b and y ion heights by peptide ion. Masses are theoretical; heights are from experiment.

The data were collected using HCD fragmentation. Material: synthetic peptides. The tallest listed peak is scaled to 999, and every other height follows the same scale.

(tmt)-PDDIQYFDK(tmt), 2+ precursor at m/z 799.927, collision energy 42
[376.276,539] <y1>
[442.250,370] <b2>
[491.303,120] <y2>
[557.277,999] <b3>
[638.371,110] <y3>
[670.361,150] <b4>
[798.419,180] <b5>
[801.434,90] <y4>
[929.493,30] <y5>
[961.483,50] <b6>
[1042.577,20] <y6>
[1108.551,20] <b7>
[1157.604,20] <y7>
[1223.578,20] <b8>

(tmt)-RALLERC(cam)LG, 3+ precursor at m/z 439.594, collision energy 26
[189.123,266] <y2>
[193.639,400] <b1^2+>
[229.158,200] <b2^2+>
[285.700,133] <b3^2+>
[342.242,166] <b4^2+>
[349.154,133] <y3>
[374.195,67] <y6^2+>
[406.763,599] <b5^2+>
[484.814,899] <b6^2+>
[505.255,533] <y4>
[634.298,999] <y5>
[747.382,699] <y6>
[812.519,67] <b5>
[860.466,233] <y7>
[931.503,200] <y8>

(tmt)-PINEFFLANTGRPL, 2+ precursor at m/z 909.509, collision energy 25
[229.155,200] <y2>
[440.307,150] <b2>
[554.350,80] <b3>
[657.368,60] <y6>
[683.393,130] <b4>
[728.405,100] <y7>
[795.435,999] <b12^2+>
[830.461,100] <b5>
[841.489,70] <y8>
[977.529,120] <b6>
[988.557,70] <y9>
[1090.613,70] <b7>
[1135.626,140] <y10>
[1161.651,60] <b8>
[1275.693,50] <b9>
[1378.711,110] <y12>

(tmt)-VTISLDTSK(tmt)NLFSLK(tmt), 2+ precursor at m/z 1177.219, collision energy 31
[329.239,380] <b1>
[376.276,659] <y1>
[430.286,290] <b2>
[489.360,220] <y2>
[543.370,410] <b3>
[576.392,460] <y3>
[630.402,280] <b4>
[654.426,50] <y7^2+>
[697.942,60] <y8^2+>
[702.429,20] <b9^2+>
[723.460,280] <y4>
[743.486,180] <b5>
[748.466,999] <y9^2+>
[759.451,70] <b10^2+>
[805.980,100] <y10^2+>
[815.993,150] <b11^2+>
[836.544,120] <y5>
[858.513,779] <b6>
[862.522,70] <y11^2+>
[889.527,230] <b12^2+>
[906.038,220] <y12^2+>
[933.043,230] <b13^2+>
[950.587,240] <y6>
[959.561,120] <b7>
[962.580,120] <y13^2+>
[989.585,250] <b14^2+>
[1013.103,509] <y14^2+>
[1046.593,60] <b8>
[1307.845,100] <y7>
[1394.877,130] <y8>
[1403.851,130] <b9>
[1495.925,450] <y9>
[1610.952,200] <y10>
[1630.978,120] <b11>
[1724.036,80] <y11>
[1778.046,140] <b12>
[1811.068,210] <y12>
[1924.152,40] <y13>
[1978.162,70] <b14>

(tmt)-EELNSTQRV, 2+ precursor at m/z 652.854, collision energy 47
[118.086,40] <y1>
[274.187,100] <y2>
[359.213,519] <b1>
[402.246,70] <y3>
[488.255,999] <b2>
[503.294,50] <y4>
[590.326,40] <y5>
[594.315,30] <b8^2+>
[601.339,470] <b3>
[704.369,40] <y6>
[715.382,370] <b4>
[802.414,140] <b5>
[817.453,70] <y7>
[903.462,50] <b6>
[946.495,50] <y8>

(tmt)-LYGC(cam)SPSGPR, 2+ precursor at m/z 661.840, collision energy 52
[175.119,630] <y1>
[272.172,195] <y2>
[329.193,185] <y3>
[343.254,999] <b1>
[416.225,22] <y4>
[506.318,423] <b2>
[513.278,228] <y5>
[563.339,358] <b3>
[600.310,65] <y6>
[723.370,250] <b4>
[760.341,22] <y7>
[810.402,76] <b5>
[817.362,76] <y8>
[980.425,33] <y9>